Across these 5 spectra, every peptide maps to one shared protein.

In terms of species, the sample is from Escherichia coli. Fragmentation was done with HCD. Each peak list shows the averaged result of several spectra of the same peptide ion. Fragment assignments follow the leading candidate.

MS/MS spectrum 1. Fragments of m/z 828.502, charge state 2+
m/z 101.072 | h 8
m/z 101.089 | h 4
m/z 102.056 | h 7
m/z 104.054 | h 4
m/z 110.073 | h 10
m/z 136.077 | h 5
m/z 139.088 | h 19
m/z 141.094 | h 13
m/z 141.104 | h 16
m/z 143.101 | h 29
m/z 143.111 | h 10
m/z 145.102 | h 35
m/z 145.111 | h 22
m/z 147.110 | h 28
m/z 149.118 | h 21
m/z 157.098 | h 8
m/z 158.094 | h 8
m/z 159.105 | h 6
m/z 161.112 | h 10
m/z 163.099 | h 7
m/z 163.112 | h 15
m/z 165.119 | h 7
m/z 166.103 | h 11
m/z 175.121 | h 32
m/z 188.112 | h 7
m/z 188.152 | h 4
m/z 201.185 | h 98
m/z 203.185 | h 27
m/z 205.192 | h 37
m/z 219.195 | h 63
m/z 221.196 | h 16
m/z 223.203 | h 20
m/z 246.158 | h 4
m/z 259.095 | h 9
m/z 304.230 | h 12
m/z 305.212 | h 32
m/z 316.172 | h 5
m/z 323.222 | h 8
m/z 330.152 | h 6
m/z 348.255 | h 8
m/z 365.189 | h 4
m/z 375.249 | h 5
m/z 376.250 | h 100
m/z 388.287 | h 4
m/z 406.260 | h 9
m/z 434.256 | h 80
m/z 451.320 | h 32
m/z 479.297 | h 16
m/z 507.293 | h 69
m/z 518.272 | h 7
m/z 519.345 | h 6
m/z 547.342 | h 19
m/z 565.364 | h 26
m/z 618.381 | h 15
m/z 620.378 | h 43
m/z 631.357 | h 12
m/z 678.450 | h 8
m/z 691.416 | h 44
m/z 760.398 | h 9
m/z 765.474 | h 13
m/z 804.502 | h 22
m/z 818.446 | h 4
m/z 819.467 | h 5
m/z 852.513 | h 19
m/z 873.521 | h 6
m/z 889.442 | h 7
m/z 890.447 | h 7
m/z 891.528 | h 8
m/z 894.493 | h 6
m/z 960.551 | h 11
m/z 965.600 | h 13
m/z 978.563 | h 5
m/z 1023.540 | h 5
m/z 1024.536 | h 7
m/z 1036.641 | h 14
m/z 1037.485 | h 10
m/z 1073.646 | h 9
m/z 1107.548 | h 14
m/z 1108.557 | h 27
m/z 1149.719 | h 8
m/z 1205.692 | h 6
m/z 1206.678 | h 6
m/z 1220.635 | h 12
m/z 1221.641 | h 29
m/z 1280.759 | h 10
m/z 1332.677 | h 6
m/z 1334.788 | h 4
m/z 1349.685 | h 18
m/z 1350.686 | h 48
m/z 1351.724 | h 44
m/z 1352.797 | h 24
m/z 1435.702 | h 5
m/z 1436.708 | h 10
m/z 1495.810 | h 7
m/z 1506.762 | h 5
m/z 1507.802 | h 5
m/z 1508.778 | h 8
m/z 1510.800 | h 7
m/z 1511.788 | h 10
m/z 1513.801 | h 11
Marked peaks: b1 (376.250), b2 (507.293), b4 (691.416), b3 (620.378), whole tag (305.212), y1 (451.320), y2 (565.364), b5 (804.502), y5 (852.513), a2 (479.297), y7 (1036.641), y4 (765.474), y6 (965.600), b7-H2O (960.551), y9 (1280.759), b8-H2O (1073.646), y8 (1149.719), y3 (678.450), b6 (891.528), a1 (348.255), b9 isotope (1206.678), b9 (1205.692), b6-H2O (873.521), b7 (978.563), int. MIA (316.172), immonium M (104.054)
First choice: [iTRAQ8plex]-AMIALSSINK[iTRAQ8plex] [almost certain, 99%]

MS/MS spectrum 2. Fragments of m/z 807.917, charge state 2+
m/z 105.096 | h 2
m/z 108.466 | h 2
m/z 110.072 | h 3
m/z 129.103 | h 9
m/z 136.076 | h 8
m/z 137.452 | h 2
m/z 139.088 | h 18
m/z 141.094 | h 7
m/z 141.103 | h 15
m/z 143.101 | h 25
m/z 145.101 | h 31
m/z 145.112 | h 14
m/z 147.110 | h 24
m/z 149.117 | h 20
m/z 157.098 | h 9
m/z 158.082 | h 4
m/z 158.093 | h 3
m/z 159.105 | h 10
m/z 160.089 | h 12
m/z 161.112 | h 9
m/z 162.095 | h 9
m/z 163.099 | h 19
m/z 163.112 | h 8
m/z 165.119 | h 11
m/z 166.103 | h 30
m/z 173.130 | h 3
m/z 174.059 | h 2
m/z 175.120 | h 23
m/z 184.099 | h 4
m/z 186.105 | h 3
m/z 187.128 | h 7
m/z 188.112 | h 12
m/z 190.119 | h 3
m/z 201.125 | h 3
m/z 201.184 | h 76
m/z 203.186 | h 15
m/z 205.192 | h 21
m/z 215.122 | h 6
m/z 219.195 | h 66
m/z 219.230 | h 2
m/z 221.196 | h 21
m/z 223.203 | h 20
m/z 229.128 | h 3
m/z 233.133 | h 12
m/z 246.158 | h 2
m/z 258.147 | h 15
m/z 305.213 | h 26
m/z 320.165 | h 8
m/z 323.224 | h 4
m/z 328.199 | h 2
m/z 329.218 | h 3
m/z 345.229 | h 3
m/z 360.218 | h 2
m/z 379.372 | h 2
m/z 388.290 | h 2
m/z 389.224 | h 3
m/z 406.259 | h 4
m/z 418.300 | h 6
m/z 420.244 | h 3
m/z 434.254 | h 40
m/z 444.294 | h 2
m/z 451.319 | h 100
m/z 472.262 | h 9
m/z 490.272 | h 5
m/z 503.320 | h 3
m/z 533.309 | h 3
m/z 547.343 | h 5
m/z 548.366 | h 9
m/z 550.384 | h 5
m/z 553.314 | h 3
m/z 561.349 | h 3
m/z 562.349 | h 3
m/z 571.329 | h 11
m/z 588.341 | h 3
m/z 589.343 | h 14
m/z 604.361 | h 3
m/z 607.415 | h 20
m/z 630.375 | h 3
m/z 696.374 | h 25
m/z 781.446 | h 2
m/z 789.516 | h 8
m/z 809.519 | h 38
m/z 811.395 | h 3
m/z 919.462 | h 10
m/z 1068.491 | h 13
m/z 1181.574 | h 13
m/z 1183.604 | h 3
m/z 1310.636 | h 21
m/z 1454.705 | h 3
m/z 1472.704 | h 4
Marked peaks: b1 (434.254), whole tag (305.213), y6 (696.374), y1 (175.120), y11 (1181.574), y10 (1068.491), b6 (919.462), immonium Y (136.076), b2 (547.343), a1 (406.259), y5 (533.309), y2-NH3 (229.128), y7 (811.395), y1-NH3 (158.093), b3 (604.361), y3 (345.229), y2 (246.158), y3-NH3 (328.199)
First choice: [iTRAQ8plex]-ELGAEDYSTVAR [almost certain, 99%]

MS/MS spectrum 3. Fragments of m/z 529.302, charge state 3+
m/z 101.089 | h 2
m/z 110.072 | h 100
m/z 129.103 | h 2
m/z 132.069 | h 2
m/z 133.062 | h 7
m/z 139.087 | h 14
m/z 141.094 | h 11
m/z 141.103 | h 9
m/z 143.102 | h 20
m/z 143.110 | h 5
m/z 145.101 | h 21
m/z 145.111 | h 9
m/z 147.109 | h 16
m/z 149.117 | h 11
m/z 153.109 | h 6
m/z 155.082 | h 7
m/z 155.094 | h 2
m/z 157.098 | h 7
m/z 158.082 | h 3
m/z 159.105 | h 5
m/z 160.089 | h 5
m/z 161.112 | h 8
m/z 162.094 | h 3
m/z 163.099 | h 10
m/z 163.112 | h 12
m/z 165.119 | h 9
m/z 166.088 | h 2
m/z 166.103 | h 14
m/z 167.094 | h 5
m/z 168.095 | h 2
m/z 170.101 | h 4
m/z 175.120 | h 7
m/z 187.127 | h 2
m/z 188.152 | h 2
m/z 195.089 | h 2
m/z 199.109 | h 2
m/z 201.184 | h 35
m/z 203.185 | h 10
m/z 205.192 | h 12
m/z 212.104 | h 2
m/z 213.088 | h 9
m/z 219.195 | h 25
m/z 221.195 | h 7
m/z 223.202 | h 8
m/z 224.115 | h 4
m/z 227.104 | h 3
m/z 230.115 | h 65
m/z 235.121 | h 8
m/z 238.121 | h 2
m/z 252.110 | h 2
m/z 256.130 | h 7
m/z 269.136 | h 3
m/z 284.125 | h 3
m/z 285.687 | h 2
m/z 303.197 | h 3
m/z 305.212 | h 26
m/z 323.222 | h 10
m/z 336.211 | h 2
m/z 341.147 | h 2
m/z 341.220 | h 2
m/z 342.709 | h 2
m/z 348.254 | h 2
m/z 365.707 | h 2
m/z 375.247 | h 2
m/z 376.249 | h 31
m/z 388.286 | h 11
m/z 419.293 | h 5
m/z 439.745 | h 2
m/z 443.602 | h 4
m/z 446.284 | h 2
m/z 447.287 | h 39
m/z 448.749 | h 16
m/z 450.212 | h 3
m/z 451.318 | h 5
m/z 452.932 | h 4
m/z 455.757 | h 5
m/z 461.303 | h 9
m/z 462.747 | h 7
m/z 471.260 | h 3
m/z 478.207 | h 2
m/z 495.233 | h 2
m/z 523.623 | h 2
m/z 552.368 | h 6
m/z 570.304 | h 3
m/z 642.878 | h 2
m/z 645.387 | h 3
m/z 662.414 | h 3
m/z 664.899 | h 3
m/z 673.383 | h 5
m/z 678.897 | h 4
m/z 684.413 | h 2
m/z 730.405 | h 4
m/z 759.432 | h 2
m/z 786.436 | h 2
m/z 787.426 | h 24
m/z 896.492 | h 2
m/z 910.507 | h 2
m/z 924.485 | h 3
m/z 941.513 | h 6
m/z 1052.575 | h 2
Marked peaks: immonium H (110.072), y2 (230.115), b2 (447.287), b1 (376.249), whole tag (305.212), b6 (787.426), y6-NH3++ (448.749), y2-NH3 (213.088), y1 (133.062), b7++ (462.747), a2 (419.293), int. GH-CO (167.094), b4 (673.383), b8++ (678.897), b5 (730.405), y3-NH3 (645.387), int. PEG (284.125), y8++ (570.304), int. PE (227.104), b7 (924.485), y3 (662.414), int. PEGGHK[iTRAQ8plex] (910.507), int. GGH (252.110), int. PE-CO (199.109), int. GH (195.089), a1 (348.254), int. GGHK[iTRAQ8plex] (684.413), a6 (759.432), y6-NH3 (896.492), parent-NH3+++ (523.623), y2-H2O (212.104), int. PEGGH (478.207), int. GH-CO isotope (168.095), int. PEGG (341.147)
First choice: [iTRAQ8plex]-AAPEGGHK[iTRAQ8plex]PN [almost certain, 99%]

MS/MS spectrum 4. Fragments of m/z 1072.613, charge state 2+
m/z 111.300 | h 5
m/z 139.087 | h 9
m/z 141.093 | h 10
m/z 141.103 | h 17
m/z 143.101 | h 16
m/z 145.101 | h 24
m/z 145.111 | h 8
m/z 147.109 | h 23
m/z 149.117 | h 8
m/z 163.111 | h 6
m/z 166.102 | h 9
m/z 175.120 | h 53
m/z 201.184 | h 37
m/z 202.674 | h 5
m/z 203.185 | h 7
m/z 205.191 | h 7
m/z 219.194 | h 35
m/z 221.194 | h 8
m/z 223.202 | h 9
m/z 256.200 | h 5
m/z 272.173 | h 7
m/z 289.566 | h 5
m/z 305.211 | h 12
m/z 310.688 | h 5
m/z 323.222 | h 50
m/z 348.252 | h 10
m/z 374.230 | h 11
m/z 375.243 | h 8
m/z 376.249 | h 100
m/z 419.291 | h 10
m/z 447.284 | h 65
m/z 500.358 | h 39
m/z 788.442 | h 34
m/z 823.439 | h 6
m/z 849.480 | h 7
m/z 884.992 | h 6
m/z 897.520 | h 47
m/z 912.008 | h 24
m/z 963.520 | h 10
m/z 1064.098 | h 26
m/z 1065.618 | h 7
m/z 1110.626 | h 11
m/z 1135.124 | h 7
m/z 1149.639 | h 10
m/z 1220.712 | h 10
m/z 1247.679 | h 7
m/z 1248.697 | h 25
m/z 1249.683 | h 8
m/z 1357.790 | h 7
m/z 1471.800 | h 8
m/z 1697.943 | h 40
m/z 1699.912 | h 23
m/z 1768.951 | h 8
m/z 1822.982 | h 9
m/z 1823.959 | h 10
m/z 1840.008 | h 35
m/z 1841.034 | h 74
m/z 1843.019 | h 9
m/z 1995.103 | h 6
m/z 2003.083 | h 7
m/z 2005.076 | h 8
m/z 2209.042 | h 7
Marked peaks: b1 (376.249), b2 (447.284), y1 (175.120), y13 (1697.943), y7 (788.442), parent-NH3++ (1064.098), whole tag (305.211), a2 (419.291), y8 (1220.712), a1 (348.252), y14 (1768.951), y11 (1471.800), y9 (1357.790), y13++ (849.480), y14++ (884.992)
First choice: [iTRAQ8plex]-AAPEGGHK[iTRAQ8plex]PNALFAR [almost certain, 99%]

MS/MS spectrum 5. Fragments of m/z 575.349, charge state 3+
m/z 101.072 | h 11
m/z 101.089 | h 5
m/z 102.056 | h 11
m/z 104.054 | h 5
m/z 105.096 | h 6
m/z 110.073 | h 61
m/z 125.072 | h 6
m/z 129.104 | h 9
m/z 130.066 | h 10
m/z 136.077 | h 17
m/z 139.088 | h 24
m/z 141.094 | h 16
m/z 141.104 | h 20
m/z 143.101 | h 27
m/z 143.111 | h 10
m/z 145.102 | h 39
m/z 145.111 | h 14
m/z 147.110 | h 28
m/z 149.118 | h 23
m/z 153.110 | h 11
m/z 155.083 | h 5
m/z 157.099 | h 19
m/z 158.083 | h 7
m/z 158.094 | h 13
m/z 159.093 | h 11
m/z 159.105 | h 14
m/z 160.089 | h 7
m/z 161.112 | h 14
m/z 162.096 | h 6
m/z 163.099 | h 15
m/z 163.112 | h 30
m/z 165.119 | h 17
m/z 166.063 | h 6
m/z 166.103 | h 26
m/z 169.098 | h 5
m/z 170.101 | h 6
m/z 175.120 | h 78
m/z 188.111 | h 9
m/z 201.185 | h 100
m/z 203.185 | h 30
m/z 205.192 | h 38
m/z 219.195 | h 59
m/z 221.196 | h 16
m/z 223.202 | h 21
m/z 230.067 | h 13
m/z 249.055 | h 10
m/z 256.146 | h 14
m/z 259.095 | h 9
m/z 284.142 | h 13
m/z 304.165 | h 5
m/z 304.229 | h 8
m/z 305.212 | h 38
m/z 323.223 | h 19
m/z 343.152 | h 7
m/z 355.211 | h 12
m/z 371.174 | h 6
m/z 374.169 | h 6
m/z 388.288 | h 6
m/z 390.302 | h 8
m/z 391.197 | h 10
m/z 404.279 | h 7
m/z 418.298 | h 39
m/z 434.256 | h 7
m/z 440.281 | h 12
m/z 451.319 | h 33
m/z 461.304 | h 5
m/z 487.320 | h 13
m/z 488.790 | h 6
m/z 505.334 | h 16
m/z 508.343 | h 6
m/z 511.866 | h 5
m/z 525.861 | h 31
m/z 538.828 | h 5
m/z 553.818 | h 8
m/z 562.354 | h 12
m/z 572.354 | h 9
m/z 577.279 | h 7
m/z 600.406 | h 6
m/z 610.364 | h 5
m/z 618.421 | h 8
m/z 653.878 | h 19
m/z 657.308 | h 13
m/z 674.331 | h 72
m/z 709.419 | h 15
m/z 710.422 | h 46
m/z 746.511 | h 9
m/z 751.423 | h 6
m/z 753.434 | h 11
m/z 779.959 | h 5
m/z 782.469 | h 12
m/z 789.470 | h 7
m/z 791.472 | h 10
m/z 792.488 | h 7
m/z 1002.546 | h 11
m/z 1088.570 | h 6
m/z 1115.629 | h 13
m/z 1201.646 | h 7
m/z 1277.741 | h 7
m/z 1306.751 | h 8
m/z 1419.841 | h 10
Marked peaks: y1 (175.120), y5 (674.331), b1 (418.298), whole tag (305.212), b4++ (525.861), y8++ (653.878), b2 (505.334), b2-H2O (487.320), y5-NH3 (657.308), y1-NH3 (158.094), immonium W (159.093), immonium E (102.056), y3 (391.197), y6++ (553.818), a1 (390.302), b3 (618.421), y8 (1306.751), y4 (577.279), int. PWS (371.174), y3-NH3 (374.169), b3-H2O (600.406), y2 (304.165), y7++ (610.364)
First choice: [iTRAQ8plex]-ISLK[iTRAQ8plex]PWSER [almost certain, 99%]

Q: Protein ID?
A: Multidrug resistance protein MdtF (mdtF, P37637).

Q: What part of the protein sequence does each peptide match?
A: ELGAEDYSTVAR (269-280), AAPEGGHKPN (499-508), AAPEGGHKPNALFAR (499-513), ISLKPWSER (627-635), AMIALSSINK (649-658).

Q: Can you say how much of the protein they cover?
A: The peptides cover 46 of the 1037 residues, i.e. 4%.